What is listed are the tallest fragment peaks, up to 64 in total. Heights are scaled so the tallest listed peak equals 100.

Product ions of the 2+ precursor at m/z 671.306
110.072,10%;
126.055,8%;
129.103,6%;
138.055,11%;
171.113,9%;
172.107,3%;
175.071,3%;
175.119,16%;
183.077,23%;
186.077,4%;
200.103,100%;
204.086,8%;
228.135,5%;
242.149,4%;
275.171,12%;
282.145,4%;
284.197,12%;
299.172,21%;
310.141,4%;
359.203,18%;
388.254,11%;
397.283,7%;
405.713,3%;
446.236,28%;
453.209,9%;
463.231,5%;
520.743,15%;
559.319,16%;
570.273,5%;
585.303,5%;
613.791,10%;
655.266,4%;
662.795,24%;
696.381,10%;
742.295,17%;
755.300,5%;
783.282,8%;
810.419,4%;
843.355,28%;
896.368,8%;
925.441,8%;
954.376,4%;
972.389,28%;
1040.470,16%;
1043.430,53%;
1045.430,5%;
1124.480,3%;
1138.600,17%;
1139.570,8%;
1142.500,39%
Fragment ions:
y(1) +R	175.119
y(3) +PS	359.203
y(4) +S	446.236
y(5) +L	559.319
y(6) +H	696.381
y(7) +N	810.419
y(7)++	405.713
y(8) +D	925.441
y(8)++	463.231
y(9) +D	1040.470
y(9)++	520.743
y(10)++ +V	570.273
y(11)++ +S	613.791
b(7)	783.282
b(8) +L	896.368
a(2)	175.071
precursor-NH3++	662.795
imm(H)	110.072
Peptide matches:
- DSVDDNHLSPSR - 99%
PTMs: none
Calculated monoisotopic mass: 1340.5957 Da
Cleavages seen: 10 of 11
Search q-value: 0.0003
Species: Mus musculus
Measured neutral mass: 1340.597 Da

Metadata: Sample: Mus musculus. Experimental condition: material: brain. The peptides result from digestion with trypsin. Measured on Q Exactive.